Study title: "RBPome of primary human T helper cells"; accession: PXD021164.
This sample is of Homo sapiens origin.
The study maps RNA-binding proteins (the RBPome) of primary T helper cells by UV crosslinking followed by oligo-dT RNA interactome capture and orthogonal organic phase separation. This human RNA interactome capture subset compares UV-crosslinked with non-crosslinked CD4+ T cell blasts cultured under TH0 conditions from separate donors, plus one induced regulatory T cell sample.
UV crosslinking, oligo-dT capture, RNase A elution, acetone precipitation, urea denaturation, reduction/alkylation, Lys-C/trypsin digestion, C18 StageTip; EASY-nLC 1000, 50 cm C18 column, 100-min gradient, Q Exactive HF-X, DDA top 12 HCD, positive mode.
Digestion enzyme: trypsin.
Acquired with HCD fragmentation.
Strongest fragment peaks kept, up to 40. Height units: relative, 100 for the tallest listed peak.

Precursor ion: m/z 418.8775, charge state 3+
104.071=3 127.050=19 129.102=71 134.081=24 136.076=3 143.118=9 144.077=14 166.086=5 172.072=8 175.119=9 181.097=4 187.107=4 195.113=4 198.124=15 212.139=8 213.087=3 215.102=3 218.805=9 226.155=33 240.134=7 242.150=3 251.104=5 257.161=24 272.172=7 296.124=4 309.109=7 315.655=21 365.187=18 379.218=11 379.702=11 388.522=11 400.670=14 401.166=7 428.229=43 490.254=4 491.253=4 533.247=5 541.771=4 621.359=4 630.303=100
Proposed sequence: (cam)-NIDPKPC(cam)TPR [0.85]
Modifications: carbamidomethylation on the N-terminus and carbamidomethylation on C7
Chemical formula: C52H87N17O17S
Share of listed intensity explained: 49%
Bond coverage: 7 of 9
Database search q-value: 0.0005
Species: Homo sapiens
Peaks accounted for: a1 = 144.077; b1 = 172.072; y1 = 175.119; int. DP = 213.087; int. PK = 226.155; a2 = 257.161; y2 = 272.172; y5++ = 315.655; y6++ = 379.702; y7++ = 428.229; y4 = 533.247; y5 = 630.303